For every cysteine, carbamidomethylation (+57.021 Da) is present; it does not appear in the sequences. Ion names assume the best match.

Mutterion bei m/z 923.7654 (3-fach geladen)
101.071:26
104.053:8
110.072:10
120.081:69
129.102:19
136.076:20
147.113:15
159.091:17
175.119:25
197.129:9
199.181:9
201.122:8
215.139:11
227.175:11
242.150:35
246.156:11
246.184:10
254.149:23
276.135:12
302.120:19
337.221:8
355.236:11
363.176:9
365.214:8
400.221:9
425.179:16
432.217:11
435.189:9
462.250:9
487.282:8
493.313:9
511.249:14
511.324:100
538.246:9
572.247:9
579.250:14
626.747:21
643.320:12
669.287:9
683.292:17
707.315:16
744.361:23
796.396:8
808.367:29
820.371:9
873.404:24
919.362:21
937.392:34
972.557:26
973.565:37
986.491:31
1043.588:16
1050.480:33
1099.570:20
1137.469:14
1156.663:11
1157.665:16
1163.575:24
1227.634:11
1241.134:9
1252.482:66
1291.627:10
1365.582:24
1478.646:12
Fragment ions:
immonium Q: 101.071
immonium M: 104.053
immonium H: 110.072
immonium F: 120.081
immonium W: 159.091
y1: 175.119
int LL-28: 199.181
int LL: 227.175
int LQ: 242.150
int LLQ: 355.236
b4: 425.179
y3: 432.217
b5: 572.247
y4: 579.250
b10^2: 626.747
y5-64: 643.320
b11^2: 683.292
y5: 707.315
y6-64: 744.361
y6: 808.367
y7-64: 873.404
b7: 919.362
y7: 937.392
y8-64: 986.491
y8: 1050.480
y9-64: 1099.570
b9: 1137.469
y9: 1163.575
y10-64: 1227.634
b10: 1252.482
y10: 1291.627
b11: 1365.582
b12: 1478.646
Candidates:
1) DTHAFEW(diox)FADLLQLLETQM(ox)QER (prob. 0.85)
Mods: dioxidation on W7 and oxidation on M19
Formula: C122H181N31O41S
Calculated mass: 2768.2752 Da
Mass error: -0.3 ppm
Backbone bonds with an ion: 15 of 21
Source protein: NADPH oxidase 2 (Cybb, Q61093)
Protein's organism: Mus musculus
Observed mass: 2768.274 Da
Residues the ladder does not order: D1-A4, E6-W7, F8-A9, Q20-E21

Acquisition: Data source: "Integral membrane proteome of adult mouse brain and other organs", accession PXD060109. This one is from Mus musculus. Conditions of this sample: genotype: wild type; material: spleen; extract: integral membrane fraction (carbonate-extracted); time: adult. Protein digestion was performed with trypsin.